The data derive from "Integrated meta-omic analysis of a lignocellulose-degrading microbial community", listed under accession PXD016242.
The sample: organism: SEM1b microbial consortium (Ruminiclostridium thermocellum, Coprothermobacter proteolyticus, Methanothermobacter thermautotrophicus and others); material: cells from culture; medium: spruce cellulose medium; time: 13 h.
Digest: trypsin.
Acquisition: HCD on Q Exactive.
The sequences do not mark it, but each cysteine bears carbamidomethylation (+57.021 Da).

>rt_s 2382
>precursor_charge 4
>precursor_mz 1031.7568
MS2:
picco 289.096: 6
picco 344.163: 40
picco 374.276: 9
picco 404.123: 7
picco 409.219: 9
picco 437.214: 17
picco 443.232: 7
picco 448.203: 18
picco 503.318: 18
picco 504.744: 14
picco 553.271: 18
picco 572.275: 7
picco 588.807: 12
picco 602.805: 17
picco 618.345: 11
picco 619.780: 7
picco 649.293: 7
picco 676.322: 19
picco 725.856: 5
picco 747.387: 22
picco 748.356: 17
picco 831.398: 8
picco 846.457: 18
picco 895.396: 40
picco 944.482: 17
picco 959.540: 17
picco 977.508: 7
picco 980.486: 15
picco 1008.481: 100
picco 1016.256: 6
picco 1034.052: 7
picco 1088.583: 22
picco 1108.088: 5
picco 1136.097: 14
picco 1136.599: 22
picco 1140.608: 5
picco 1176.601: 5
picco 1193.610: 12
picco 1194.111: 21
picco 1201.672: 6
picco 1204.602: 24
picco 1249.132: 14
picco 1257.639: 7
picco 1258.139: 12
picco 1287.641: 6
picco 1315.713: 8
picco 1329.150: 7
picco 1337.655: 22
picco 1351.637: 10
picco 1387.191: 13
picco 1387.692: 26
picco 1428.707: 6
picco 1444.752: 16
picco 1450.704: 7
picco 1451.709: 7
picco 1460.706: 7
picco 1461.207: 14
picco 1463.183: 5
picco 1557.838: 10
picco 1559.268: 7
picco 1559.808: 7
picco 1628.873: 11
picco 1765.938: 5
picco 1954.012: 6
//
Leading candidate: IGEHPDVM(ox)LPVM(ox)VCQDGFITSHAIENIELVEDEKVK
Confidence: 99%
Mods: oxidation on M8 and oxidation on M12
Mass error: +0.7 ppm
Cleavages seen: 27 of 35
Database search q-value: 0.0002
Observed mass: 4122.998 Da
Peak annotations: 374.276 [y3], 503.318 [y4], 618.345 [y5], 747.387 [y6], 846.457 [y7], 959.540 [y8], 1088.583 [y9], 1201.672 [y10], 1315.713 [y11], 1444.752 [y12], 1557.838 [y13], 1628.873 [y14], 1765.938 [y15], 1954.012 [y17], 977.508 [y17 2+], 1034.052 [y18 2+], 1136.097 [y20 2+], 1193.610 [y21 2+], 1257.639 [y22 2+], 1337.655 [y23 2+], 1387.191 [y24 2+], 1460.706 [y25 2+], 437.214 [b4], 649.293 [b6], 748.356 [b7], 895.396 [b8], 448.203 [b8 2+], 1008.481 [b9], 504.744 [b9 2+], 553.271 [b10 2+], 1204.602 [b11], 602.805 [b11 2+], 1351.637 [b12], 676.322 [b12 2+], 1450.704 [b13], 725.856 [b13 2+], 1249.132 [y22-NH3 2+], 1329.150 [y23-NH3 2+], 1428.707 [y25-CH4SO 2+], 1451.709 [y25-H2O 2+], 831.398 [b8-CH4SO], 944.482 [b9-CH4SO], 1140.608 [b11-CH4SO], 1287.641 [b12-CH4SO], 409.219 [a4], 980.486 [a9], 1176.601 [a11], 289.096 [int(CQ)], 344.163 [int(PVM(ox))], 404.123 [int(CQD)], 443.232 [int(PVM(ox)V)], 572.275 [int(PDVM(ox)L)], 1136.599 [y20 2+ isotope], 1194.111 [y21 2+ isotope], 1258.139 [y22 2+ isotope], 1387.692 [y24 2+ isotope], 1461.207 [y25 2+ isotope]